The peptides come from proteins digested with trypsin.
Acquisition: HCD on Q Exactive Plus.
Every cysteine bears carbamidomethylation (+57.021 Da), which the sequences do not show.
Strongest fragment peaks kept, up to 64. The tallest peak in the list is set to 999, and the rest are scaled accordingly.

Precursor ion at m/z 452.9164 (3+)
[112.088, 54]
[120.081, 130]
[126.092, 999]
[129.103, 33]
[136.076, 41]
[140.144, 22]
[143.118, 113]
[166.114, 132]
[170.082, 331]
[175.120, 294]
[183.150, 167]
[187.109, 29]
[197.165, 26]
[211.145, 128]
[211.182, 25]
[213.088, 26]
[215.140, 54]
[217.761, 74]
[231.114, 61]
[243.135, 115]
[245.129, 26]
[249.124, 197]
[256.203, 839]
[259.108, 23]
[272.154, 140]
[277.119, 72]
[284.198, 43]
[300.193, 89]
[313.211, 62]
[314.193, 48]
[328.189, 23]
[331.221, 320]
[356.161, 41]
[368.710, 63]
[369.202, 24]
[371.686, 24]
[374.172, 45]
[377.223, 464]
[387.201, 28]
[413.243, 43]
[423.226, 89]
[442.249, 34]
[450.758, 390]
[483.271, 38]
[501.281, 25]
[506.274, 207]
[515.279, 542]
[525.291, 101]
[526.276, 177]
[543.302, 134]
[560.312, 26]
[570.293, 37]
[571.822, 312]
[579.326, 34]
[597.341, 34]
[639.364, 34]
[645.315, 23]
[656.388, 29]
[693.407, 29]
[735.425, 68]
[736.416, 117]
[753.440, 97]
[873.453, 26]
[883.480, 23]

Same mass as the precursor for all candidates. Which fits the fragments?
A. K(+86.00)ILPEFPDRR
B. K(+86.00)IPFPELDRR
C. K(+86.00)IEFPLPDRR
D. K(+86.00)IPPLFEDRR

Answer: C
Matched b and y ions stand at 8 for A, 6 for B, 12 for C and 6 for D.

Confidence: secure
Fragment assignments: 112.09 immonium R-NH3; 120.08 immonium F; 166.11 y2++; 175.12 y1; 183.15 int PL-CO; 187.11 a1; 211.15 int PL; 213.09 int PD; 215.14 int IE-CO; 243.14 int IE; 245.13 int FP; 249.12 int EF-CO; 259.11 int EF-H2O; 272.15 y4++; 277.12 int EF; 300.19 a2; 313.21 y2-H2O; 314.19 y2-NH3; 328.19 b2; 331.22 y2; 356.16 int EFP-H2O; 368.71 y6-NH3++; 374.17 int EFP; 377.22 y6++; 423.23 int PLPD; 442.25 y7-NH3++; 450.76 y7++; 506.27 y8-H2O++; 515.28 y8++; 525.29 y4-H2O; 526.28 y4-NH3; 543.30 y4; 571.82 y9++; 579.33 int PLPDR; 639.36 y5-NH3; 656.39 y5; 735.43 y6-H2O; 736.42 y6-NH3; 753.44 y6; 883.48 y7-NH3